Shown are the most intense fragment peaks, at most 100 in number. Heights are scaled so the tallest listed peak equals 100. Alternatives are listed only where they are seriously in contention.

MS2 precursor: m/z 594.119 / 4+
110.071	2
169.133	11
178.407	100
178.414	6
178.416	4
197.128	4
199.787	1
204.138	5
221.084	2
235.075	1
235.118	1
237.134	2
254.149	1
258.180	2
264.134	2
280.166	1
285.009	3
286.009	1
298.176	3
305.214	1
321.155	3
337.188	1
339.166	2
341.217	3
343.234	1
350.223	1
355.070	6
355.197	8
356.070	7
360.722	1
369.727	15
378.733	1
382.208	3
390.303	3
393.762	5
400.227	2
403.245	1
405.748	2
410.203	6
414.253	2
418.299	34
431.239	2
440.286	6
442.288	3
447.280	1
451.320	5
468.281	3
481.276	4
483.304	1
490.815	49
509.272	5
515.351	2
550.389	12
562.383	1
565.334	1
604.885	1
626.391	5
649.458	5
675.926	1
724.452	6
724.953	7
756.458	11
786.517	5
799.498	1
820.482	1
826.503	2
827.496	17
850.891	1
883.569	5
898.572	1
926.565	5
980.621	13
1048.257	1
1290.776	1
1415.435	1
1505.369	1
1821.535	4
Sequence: [TMTpro]-LPPSGAVPVTGIPPHVVK[TMTpro]
Match confidence: 99%
Elemental formula: C99[13C]14H187N23[15N]4O27 | Theoretical neutral mass: 2372.4441 Da | Cleavages seen: 13 of 17 | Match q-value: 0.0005 | Species: Homo sapiens | Order taken from the database: P3-G5, T10-I12
Fragment matches: y1 = 451.32, y2 = 550.39, y3 = 649.46, y4 = 786.52, y4²⁺ = 393.76, y5 = 883.57, y5²⁺ = 442.29, y6 = 980.62, y6²⁺ = 490.82, y9²⁺ = 626.39, y10²⁺ = 675.93, y11²⁺ = 724.45, y11³⁺ = 483.30, b1 = 418.30, b2 = 515.35, b5 = 756.46, b6 = 827.50, b7 = 926.57, a1 = 390.30, a6 = 799.50, a7 = 898.57, VP-CO internal = 169.13, VP internal = 197.13, PH internal = 235.12, HV internal = 237.13, PVT-H2O internal = 280.17, PVT internal = 298.18, PPSG internal = 339.17, PVTG internal = 355.20, PPSGA internal = 410.20, PPHV internal = 431.24, PVTGI internal = 468.28, PPSGAV internal = 509.27, PVTGIP internal = 565.33, imm H = 110.07, whole tag = 305.21, y11²⁺+i = 724.95

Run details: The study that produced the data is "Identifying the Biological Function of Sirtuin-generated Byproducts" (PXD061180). Source organism: Homo sapiens. Sample conditions: strain: HCT116; material: cell lysate; extract: soluble fraction after 48-58 °C heat gradient; multiplexed treatments: water control, O-acetyl-ADP-ribose, ADP-ribose, nicotinamide, NAD, AMP (1 mM each). The digest was prepared with trypsin. Spectra were acquired by HCD fragmentation; the instrument was Orbitrap Fusion Lumos.